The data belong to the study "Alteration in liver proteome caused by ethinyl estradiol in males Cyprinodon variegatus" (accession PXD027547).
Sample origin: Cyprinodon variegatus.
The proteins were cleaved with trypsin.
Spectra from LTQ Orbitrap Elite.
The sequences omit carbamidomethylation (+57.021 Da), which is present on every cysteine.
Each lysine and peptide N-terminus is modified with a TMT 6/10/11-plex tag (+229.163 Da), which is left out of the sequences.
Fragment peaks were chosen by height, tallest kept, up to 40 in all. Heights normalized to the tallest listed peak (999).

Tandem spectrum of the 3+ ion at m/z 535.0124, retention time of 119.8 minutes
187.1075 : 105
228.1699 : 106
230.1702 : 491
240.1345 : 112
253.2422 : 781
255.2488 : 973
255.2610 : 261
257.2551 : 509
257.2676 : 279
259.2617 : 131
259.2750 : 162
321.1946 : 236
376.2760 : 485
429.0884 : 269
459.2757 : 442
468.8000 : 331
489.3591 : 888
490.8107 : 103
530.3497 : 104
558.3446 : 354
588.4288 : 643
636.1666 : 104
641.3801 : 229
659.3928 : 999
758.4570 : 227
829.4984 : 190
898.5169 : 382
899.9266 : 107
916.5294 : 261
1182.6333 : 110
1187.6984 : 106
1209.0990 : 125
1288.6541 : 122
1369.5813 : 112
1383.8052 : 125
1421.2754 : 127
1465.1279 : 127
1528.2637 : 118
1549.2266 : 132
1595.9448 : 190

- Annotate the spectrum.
  376.2760,y1 +K
489.3591,y2 +L
588.4288,y3 +V
459.2757,b2 +TQ
558.3446,b3 +V
659.3928,b4 +T
758.4570,b5 +V
829.4984,b6 +A
916.5294,b7 +S
641.3801,b4-18
898.5169,b7-18
530.3497,a3
187.1075,int(SV)
230.1702,cleaved tag

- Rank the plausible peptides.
  TQVTVASVVLK (0.99)